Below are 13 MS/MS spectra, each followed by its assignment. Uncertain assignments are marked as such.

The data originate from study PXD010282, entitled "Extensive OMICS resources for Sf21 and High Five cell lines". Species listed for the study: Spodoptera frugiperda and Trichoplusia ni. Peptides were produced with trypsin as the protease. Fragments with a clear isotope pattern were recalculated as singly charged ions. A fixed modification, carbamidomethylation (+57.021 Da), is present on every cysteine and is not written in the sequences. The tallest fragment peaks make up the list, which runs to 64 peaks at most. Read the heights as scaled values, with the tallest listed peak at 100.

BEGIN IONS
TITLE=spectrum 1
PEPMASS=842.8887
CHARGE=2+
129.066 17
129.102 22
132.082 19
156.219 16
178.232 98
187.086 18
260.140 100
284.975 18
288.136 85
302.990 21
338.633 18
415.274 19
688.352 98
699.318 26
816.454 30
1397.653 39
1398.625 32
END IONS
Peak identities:
- 688.352: y6
- 816.454: y7 +K
- 1397.653: y12
- 699.318: y12++
- 288.136: b2 +TW
- 129.102: y1-H2O
- 260.140: a2
Putative peptide: TWSESDYKPDTVEK
Reliability: weak, 60%
Other contenders: other (weak, 40%)

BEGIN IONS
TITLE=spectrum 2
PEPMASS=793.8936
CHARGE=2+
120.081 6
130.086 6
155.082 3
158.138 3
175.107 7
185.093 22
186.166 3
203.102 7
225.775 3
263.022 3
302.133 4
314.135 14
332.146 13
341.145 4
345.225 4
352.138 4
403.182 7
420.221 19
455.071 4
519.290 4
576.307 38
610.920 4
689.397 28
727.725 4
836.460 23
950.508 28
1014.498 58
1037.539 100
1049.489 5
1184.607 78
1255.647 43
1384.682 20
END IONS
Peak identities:
- 420.221: y4
- 519.290: y5 +V
- 576.307: y6 +G
- 689.397: y7 +L
- 836.460: y8 +F
- 950.508: y9 +N
- 1037.539: y10 +S
- 1184.607: y11 +F
- 1255.647: y12 +A
- 1384.682: y13 +E
- 203.102: b2 +TT
- 332.146: b3 +E
- 403.182: b4 +A
- 185.093: b2-H2O
- 314.135: b3-H2O
- 175.107: a2
- 302.133: internal TEA
- 120.081: imm F
Putative peptide: TTEAFSNFLGVGSTR
Reliability: very strong, 99%
Chemical formula: C69H107N19O24
Bond coverage: 10 of 14
Order not fixed by the main ion series: G12-R15

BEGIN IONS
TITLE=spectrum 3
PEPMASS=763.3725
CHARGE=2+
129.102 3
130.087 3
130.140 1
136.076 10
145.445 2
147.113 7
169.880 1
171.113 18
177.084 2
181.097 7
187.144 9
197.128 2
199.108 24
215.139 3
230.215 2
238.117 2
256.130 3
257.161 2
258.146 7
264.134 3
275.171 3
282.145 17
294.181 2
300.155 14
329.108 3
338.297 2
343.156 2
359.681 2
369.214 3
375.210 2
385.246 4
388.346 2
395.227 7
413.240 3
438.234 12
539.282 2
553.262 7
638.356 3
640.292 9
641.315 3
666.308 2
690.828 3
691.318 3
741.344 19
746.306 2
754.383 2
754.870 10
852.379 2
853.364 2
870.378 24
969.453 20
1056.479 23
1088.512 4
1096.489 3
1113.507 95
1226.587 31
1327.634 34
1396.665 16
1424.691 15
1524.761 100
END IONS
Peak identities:
- 147.113: y1 +K
- 275.171: y2 +Q
- 438.234: y3 +Y
- 553.262: y4 +D
- 640.292: y5 +S
- 741.344: y6 +T
- 870.378: y7 +E
- 969.453: y8 +V
- 1056.479: y9 +S
- 1113.507: y10 +G
- 1226.587: y11 +L
- 1327.634: y12 +T
- 1424.691: y13 +P
- 199.108: b2 +TP
- 300.155: b3 +T
- 413.240: b4 +L
- 1088.512: b11
- 129.102: y1-H2O
- 130.087: y1-NH3
- 257.161: y2-H2O
- 258.146: y2-NH3
- 852.379: y7-H2O
- 853.364: y7-NH3
- 1096.489: y10-NH3
- 181.097: b2-H2O
- 282.145: b3-H2O
- 395.227: b4-H2O
- 539.282: b6-H2O
- 638.356: b7-H2O
- 171.113: a2
- 385.246: a4
- 187.144: internal TL-CO
- 197.128: internal TL-H2O
- 215.139: internal TL
- 369.214: internal PTLG
- 136.076: imm Y
Putative peptide: TPTLGSVETSDYQK
Reliability: very strong, 99%
Chemical formula: C65H104N16O26
Bond coverage: 13 of 13
Order not fixed by the main ion series: none

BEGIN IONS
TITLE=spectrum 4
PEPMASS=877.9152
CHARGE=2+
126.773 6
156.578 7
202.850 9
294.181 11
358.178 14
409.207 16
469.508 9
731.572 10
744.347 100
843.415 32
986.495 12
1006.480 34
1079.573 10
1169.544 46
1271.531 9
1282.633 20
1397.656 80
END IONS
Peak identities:
- 744.347: y7
- 843.415: y8 +V
- 1006.480: y9 +Y
- 1169.544: y10 +Y
- 1282.633: y11 +L
- 1397.656: y12 +D
- 358.178: b3 +M(+15.99)PI
- 294.181: b3-CH4SO
- 409.207: b4-CH4SO
Putative peptide: M(+15.99)PIDLYYVPGSAPCR
Reliability: strong, 90%
Chemical formula: C78H119N19O23S2
Bond coverage: 6 of 14
Order not fixed by the main ion series: M1-I3, P9-R15

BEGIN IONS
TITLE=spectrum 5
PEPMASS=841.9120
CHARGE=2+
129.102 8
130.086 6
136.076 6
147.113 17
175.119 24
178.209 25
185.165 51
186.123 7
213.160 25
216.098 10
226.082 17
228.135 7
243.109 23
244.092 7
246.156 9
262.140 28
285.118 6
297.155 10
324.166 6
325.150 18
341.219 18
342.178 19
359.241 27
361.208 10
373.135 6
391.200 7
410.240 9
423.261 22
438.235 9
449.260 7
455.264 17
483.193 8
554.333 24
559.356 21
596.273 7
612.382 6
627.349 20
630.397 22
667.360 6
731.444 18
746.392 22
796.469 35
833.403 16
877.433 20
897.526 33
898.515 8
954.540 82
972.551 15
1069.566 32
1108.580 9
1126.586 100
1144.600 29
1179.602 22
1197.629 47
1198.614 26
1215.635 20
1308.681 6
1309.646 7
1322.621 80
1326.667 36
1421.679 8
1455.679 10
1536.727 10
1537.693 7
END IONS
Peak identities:
- 147.113: y1 +K
- 262.140: y2 +D
- 361.208: y3 +V
- 746.392: b7
- 877.433: b8 +M
- 1322.621: b12
- 1421.679: b13 +V
- 1536.727: b14 +D
- 129.102: y1-H2O
- 130.086: y1-NH3
- 833.403: parent-NH3++
Putative peptide: RGTNVFAMTQTDVDK
Reliability: strong, 90%
Chemical formula: C70H115N21O25S
Bond coverage: 5 of 14
Order not fixed by the main ion series: R1-A7, T9-D12

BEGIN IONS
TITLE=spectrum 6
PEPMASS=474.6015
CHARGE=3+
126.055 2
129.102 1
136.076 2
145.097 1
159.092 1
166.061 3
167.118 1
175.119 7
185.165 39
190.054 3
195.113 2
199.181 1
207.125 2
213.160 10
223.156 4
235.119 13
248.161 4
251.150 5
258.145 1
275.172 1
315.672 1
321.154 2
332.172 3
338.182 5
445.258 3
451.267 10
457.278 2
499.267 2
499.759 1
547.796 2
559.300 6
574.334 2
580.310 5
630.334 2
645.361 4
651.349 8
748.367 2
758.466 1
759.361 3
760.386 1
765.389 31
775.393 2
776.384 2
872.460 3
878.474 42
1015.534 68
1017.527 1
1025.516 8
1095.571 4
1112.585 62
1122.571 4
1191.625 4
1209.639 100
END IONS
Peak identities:
- 175.119: y1 +R
- 338.182: y2 +Y
- 451.267: y3 +I
- 580.310: y4 +E
- 651.349: y5 +A
- 765.389: y6 +N
- 878.474: y7 +L
- 1015.534: y8 +H
- 1112.585: y9 +P
- 1209.639: y10 +P
- 213.160: b2 +IV
- 321.154: y2-NH3
- 748.367: y6-NH3
- 499.267: y8-H2O++
- 499.759: y8-NH3++
- 547.796: y9-H2O++
- 1191.625: y10-H2O
- 185.165: a2
- 167.118: internal PP-CO
- 195.113: internal PP
- 207.125: internal PH-CO
- 223.156: internal HL-CO
- 235.119: internal PH
- 251.150: internal HL
- 332.172: internal PPH
- 445.258: internal PPHL
- 559.300: internal PPHLN
- 630.334: internal PPHLNA
- 136.076: imm Y
Putative peptide: IVPPHLNAEIYR
Reliability: very strong, 99%
Chemical formula: C66H104N18O17
Bond coverage: 10 of 11
Order not fixed by the main ion series: I1-V2

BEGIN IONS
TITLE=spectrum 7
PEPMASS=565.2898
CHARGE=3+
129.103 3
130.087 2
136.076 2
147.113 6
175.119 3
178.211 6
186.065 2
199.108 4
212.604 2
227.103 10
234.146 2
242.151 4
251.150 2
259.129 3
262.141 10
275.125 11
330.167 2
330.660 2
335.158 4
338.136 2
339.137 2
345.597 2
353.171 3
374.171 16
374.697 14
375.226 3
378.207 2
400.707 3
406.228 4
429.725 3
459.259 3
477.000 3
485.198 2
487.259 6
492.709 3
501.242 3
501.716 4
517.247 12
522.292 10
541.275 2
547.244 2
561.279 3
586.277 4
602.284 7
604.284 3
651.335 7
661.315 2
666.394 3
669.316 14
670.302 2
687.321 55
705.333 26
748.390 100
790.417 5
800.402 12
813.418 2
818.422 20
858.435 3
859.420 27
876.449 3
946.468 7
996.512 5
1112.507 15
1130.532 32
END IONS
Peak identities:
- 147.113: y1 +K
- 262.141: y2 +D
- 375.226: y3 +I
- 522.292: y4 +F
- 651.335: y5 +E
- 748.390: y6 +P
- 374.697: y6++
- 876.449: y7 +Q
- 275.125: b2 +HH
- 517.247: b4 +LE
- 259.129: b4++
- 604.284: b5 +S
- 705.333: b6 +T
- 353.171: b6++
- 818.422: b7 +L
- 946.468: b8 +Q
- 129.103: y1-H2O
- 130.087: y1-NH3
- 858.435: y7-H2O
- 859.420: y7-NH3
- 429.725: y7-H2O++
- 586.277: b5-H2O
- 687.321: b6-H2O
- 800.402: b7-H2O
- 400.707: b7-H2O++
- 790.417: a7
- 199.108: internal PE-CO
- 227.103: internal PE
- 242.151: internal LQ
- 251.150: internal HL
- 330.167: internal LES
- 374.171: internal PEF
- 487.259: internal PEFI
- 602.284: internal PEFID
Putative peptide: HHLESTLQPEFIDK
Reliability: very strong, 99%
Chemical formula: C76H116N20O24
Bond coverage: 11 of 13
Order not fixed by the main ion series: L3-E4

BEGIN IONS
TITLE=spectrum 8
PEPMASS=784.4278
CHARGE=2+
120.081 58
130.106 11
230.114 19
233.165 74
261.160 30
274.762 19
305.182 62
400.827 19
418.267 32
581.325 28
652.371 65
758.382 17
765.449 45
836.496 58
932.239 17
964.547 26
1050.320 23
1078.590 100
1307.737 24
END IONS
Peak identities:
- 305.182: y3 +GTK
- 418.267: y4 +I
- 581.325: y5 +Y
- 652.371: y6 +A
- 765.449: y7 +L
- 836.496: y8 +A
- 964.547: y9 +Q
- 1078.590: y10 +N
- 261.160: b2 +IF
- 233.165: a2
- 230.114: internal TQ
- 120.081: imm F
Putative peptide: IFTQNQALAYIGTK
Reliability: very strong, 99%
Chemical formula: C72H114N18O21
Bond coverage: 9 of 13
Order not fixed by the main ion series: I1-F2, T3-Q4, G12-K14

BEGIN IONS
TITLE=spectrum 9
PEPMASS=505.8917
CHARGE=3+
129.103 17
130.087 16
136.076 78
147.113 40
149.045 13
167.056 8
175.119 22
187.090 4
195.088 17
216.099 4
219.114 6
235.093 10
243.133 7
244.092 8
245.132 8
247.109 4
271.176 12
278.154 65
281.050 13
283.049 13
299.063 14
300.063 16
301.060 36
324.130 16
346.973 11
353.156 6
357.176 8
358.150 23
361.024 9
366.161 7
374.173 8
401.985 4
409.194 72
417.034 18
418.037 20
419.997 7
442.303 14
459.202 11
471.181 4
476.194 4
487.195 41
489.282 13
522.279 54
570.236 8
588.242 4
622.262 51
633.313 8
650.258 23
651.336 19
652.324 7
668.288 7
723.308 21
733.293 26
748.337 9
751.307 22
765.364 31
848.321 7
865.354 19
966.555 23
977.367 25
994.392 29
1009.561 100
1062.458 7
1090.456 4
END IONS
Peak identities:
- 147.113: y1 +K
- 278.154: y2 +M
- 409.194: y3 +M
- 522.279: y4 +L
- 765.364: y6 +NE
- 358.150: b3 +YGH
- 487.195: b4 +E
- 650.258: b5 +Y
- 751.307: b6 +T
- 865.354: b7 +N
- 994.392: b8 +E
- 129.103: y1-H2O
- 130.087: y1-NH3
- 633.313: y5-H2O
- 748.337: y6-NH3
- 668.288: y11-NH3++
- 235.093: b4-H2O++
- 733.293: b6-H2O
- 848.321: b7-NH3
- 977.367: b8-NH3
- 1090.456: b9-NH3
- 459.202: a4
- 622.262: a5
- 723.308: a6
- 195.088: internal GH
- 216.099: internal TN
- 243.133: internal EL
- 244.092: internal NE
- 245.132: internal LM
- 324.130: internal GHE
- 357.176: internal NEL
- 374.173: internal ELM
- 136.076: imm Y
Putative peptide: YGHEYTNELMMK
Reliability: very strong, 99%
Chemical formula: C66H98N16O21S2
Bond coverage: 9 of 11
Order not fixed by the main ion series: Y1-H3

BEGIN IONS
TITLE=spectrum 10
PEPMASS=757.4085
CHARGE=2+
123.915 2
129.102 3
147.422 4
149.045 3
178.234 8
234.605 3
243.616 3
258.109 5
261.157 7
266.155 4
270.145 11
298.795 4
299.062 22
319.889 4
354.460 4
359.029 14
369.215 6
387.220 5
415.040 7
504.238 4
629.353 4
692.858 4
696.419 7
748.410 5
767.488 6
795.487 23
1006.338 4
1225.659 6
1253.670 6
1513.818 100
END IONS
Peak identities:
- 261.157: y2 +NK
- 696.419: b6
- 795.487: b7 +V
- 1253.670: b11
- 129.102: y1-H2O
- 767.488: a7
- 748.410: parent-H2O++
- 1513.818: parent
Putative peptide: LRNQLAVSQNENK
Reliability: strong, 90%
Chemical formula: C62H108N22O22
Bond coverage: 3 of 12
Order not fixed by the main ion series: L1-A6, S8-E11, N12-K13

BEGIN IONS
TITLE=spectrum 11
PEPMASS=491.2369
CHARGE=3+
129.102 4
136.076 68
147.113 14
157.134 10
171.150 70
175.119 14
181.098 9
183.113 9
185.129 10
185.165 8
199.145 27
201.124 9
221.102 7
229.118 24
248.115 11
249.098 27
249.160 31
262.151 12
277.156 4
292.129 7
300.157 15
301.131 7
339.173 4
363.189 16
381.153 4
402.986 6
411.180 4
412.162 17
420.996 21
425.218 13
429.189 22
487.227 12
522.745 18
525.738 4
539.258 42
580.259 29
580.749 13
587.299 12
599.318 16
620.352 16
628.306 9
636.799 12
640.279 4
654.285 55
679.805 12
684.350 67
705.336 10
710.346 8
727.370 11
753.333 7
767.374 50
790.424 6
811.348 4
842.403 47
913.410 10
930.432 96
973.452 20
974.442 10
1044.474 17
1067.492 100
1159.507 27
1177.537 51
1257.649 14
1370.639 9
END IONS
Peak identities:
- 175.119: y1 +R
- 262.151: y2 +S
- 425.218: y3 +Y
- 539.258: y4 +N
- 654.285: y5 +D
- 767.374: y6 +L
- 930.432: y7 +Y
- 1067.492: y8 +H
- 679.805: y10++ +YQ
- 277.156: b2 +LY
- 705.336: b5 +QHY
- 913.410: y7-NH3
- 525.738: y8-NH3++
- 1177.537: y9-H2O
- 249.160: a2
- 201.124: internal LD-CO
- 229.118: internal LD
- 292.129: internal YQ
- 301.131: internal HY
- 429.189: internal YQH
- 136.076: imm Y
Putative peptide: LYQHYLDNYSR
Reliability: very strong, 99%
Chemical formula: C67H94N18O20
Bond coverage: 10 of 10
Order not fixed by the main ion series: none

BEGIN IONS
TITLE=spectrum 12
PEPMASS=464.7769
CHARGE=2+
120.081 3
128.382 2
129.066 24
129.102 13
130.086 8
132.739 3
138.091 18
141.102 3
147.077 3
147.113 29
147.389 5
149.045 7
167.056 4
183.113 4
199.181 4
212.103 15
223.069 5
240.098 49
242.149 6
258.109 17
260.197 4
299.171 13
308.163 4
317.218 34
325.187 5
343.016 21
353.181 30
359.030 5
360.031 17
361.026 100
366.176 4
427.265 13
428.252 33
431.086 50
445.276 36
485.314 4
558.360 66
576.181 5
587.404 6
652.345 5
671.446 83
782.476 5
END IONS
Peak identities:
- 147.113: y1 +K
- 260.197: y2 +I
- 317.218: y3 +G
- 445.276: y4 +Q
- 558.360: y5 +L
- 671.446: y6 +L
- 258.109: b2 +EQ
- 129.102: y1-H2O
- 130.086: y1-NH3
- 427.265: y4-H2O
- 428.252: y4-NH3
- 782.476: y7-NH3
- 240.098: b2-H2O
- 353.181: b3-H2O
- 242.149: internal QL
- 299.171: internal LQG
Putative peptide: EQLLQGIK
Reliability: very strong, 99%
Chemical formula: C41H73N11O13
Bond coverage: 6 of 7
Order not fixed by the main ion series: E1-Q2

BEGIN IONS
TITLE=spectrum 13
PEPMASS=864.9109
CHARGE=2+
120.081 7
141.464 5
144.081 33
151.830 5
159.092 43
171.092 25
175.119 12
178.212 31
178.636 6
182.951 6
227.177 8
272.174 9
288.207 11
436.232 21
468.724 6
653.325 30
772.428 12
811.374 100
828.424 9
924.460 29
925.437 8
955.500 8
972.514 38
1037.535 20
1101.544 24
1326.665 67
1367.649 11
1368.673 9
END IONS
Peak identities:
- 175.119: y1 +R
- 288.207: y2 +I
- 772.428: y7
- 972.514: y9 +AE
- 1101.544: y10 +E
- 1326.665: y12 +PQ
- 955.500: y9-NH3
- 159.092: imm W
Putative peptide: ESWPQEAEAAINDIR
Reliability: strong, 90%
Chemical formula: C74H113N21O27
Bond coverage: 6 of 14
Order not fixed by the main ion series: E1-W3, P4-Q5, A7-E8, A9-D13